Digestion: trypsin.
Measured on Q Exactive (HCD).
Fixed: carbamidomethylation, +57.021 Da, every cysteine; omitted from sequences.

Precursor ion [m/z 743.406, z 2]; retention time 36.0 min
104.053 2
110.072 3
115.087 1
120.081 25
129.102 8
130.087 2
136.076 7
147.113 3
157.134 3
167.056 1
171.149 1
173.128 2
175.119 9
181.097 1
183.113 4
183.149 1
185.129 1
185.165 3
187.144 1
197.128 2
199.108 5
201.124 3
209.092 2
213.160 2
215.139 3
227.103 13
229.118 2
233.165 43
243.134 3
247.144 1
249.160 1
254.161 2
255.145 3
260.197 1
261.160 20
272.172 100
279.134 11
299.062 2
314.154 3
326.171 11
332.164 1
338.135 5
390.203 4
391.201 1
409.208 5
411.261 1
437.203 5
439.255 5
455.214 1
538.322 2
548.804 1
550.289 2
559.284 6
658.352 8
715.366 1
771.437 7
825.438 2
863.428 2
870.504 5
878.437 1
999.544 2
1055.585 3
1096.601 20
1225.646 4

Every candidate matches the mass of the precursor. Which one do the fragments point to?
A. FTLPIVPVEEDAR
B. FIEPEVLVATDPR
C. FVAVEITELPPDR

B: FIEPEVLVATDPR. Series b and y, matched ions: 1 for A, 13 for B and 2 for C.

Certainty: 0.99
Ion assignments: {"175.119": "y1", "272.172": "y2", "559.284": "y5", "658.352": "y6", "771.437": "y7", "870.504": "y8", "999.544": "y9", "1096.601": "y10", "548.804": "y10 2+", "1225.646": "y11", "261.160": "b2", "390.203": "b3", "715.366": "b6", "254.161": "y2-H2O", "255.145": "y2-NH3", "233.165": "a2", "185.165": "int VL-CO", "199.108": "int EP-CO", "201.124": "int EV-CO", "209.092": "int EP-H2O", "213.160": "int VL", "215.139": "int IE-CO", "227.103": "int EP", "229.118": "int EV", "243.134": "int IE", "326.171": "int PEV", "439.255": "int PEVL", "455.214": "int EPEV", "538.322": "int PEVLV", "120.081": "imm F"}